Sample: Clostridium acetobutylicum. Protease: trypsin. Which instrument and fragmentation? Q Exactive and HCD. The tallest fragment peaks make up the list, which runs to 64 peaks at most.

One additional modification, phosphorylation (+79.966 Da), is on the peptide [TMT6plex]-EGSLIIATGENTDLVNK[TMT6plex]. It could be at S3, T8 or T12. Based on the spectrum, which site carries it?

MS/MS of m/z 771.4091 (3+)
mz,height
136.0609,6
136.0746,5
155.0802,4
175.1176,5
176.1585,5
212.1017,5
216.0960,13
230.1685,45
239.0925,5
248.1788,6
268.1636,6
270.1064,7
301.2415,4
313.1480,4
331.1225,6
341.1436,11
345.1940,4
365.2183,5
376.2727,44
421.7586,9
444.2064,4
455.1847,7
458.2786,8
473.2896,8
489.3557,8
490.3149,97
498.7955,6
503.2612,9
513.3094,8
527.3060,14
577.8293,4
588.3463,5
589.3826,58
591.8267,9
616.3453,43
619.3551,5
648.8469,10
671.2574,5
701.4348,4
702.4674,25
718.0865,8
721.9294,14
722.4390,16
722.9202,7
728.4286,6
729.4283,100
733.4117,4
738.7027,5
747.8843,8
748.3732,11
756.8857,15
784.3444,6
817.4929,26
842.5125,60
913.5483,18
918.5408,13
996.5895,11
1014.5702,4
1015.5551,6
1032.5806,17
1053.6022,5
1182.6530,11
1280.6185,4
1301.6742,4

Answer: T8 ([TMT6plex]-EGSLIIAT[Phospho]GENTDLVNK[TMT6plex]). Supporting ion data: y6 at 918.5408 and y7 at 1032.5806. Fit: T8, not T12. The ion evidence from b4 at 616.3453, b5 at 729.4283 and b6 at 842.5125 matches a modified T8 and not a modification on S3.

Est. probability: 99%
Labelled peaks: b5 = 729.4283, y2 = 490.3149, b6 = 842.5125, y3 = 589.3826, cleaved tag = 230.1685, y1 = 376.2727, b4 = 616.3453, y5 = 817.4929, y4 = 702.4674, b7 = 913.5483, y7 = 1032.5806, NT internal = 216.0960, y6 = 918.5408, b8-H3PO4 = 996.5895, b10-H3PO4 = 1182.6530, b3 = 503.2612, y2-NH3 = 473.2896, y7-NH3 = 1015.5551, NTD internal = 331.1225, b9-H3PO4 = 1053.6022, a4 = 588.3463, a5 = 701.4348, b10 = 1280.6185, NTDL internal = 444.2064, y7-H2O = 1014.5702, y10-H3PO4 = 1301.6742